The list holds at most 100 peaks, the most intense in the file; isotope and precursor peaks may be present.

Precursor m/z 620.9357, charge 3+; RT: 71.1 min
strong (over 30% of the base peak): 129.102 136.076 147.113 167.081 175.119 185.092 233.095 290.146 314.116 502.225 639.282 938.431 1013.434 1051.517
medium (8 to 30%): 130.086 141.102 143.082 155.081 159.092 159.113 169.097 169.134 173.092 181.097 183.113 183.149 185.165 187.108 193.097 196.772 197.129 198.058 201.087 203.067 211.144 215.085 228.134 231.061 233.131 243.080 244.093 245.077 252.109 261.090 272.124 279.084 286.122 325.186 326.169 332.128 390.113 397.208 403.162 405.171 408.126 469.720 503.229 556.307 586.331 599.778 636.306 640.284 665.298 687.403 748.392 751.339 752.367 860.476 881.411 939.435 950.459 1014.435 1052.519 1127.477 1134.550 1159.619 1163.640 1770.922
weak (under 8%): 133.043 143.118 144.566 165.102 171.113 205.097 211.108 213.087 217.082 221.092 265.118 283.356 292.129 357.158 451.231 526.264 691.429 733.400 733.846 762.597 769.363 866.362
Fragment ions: 175.119 (y1), 233.095 (a2), 243.080 (b2-H2O), 261.090 (b2), 272.124 (int AAE), 290.146 (y2), 314.116 (b3-H2O), 332.128 (b3), 390.113 (int EMM(+15.99)-H2O), 403.162 (b4), 405.171 (y3), 408.126 (int EMM(+15.99)), 469.720 (y8²⁺), 502.225 (y4), 503.229 (y4 isotope), 526.264 (y9²⁺), 599.778 (y10²⁺), 639.282 (y5), 640.284 (y5 isotope), 665.298 (y11²⁺), 752.367 (y6), 881.411 (y7), 938.431 (y8), 939.435 (y8 isotope), 1051.517 (y9), 1052.519 (y9 isotope), 1134.550 (y10-CH4SO)
Leading candidate: EMAAEMM(+15.99)IGELHPDDR - 90%; else EMAAEM(+15.99)MIGELHPDDR - 5%
PTMs: oxidation on M7
Calculated mass: 1859.7852 Da
Mass error: +0.0 ppm
Measured neutral mass: 1859.785 Da

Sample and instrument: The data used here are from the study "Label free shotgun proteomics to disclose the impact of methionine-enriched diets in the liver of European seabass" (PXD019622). Source species: Dicentrarchus labrax. Recorded for this sample: material: liver; time: 85 days of feeding. Proteins were cut into peptides with trypsin. Measured on Q Exactive.